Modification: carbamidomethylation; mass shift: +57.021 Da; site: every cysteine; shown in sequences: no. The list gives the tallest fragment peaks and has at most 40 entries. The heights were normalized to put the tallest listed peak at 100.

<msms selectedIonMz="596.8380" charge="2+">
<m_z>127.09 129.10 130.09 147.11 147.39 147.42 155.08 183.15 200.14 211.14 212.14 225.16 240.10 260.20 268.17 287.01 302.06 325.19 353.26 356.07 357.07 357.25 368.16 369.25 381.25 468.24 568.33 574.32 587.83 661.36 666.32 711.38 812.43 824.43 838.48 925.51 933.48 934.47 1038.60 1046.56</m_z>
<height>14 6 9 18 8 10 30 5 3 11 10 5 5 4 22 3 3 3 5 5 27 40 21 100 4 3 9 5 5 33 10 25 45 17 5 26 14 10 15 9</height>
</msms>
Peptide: GPLLTHENALK
Conf.: 99%
Formula: C53H89N15O16
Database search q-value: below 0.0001
Protein: Uncharacterized protein C05D11.1-like (LOC113501061, A0A7E5WAX2)
Location: 284-294
Species: Trichoplusia ni
Measured neutral mass: 1191.661 Da
Ion assignments: 127.09 = a2; 129.10 = y1-H2O; 130.09 = y1-NH3; 147.11 = y1; 155.08 = b2; 183.15 = int PL-CO; 211.14 = int PL; 260.20 = y2; 268.17 = b3; 353.26 = a4; 368.16 = int THE; 381.25 = b4; 568.33 = y10++; 574.32 = y5; 587.83 = p-H2O++; 711.38 = y6; 812.43 = y7; 925.51 = y8; 933.48 = b9; 1038.60 = y9; 1046.56 = b10

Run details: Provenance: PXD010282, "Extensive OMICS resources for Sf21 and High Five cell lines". The study covers Spodoptera frugiperda and Trichoplusia ni. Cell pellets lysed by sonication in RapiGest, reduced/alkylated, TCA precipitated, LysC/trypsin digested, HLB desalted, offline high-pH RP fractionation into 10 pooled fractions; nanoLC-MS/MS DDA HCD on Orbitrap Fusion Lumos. Sample details: strain: High Five; material: cells; extract: tryptic peptides, high pH reversed-phase prefractionated; method: MaxQuant Andromeda peak list, HCD FTMS. The digesting enzyme was trypsin. Multiply charged fragments may be listed at their singly charged m/z, since the data were charge-deconvoluted.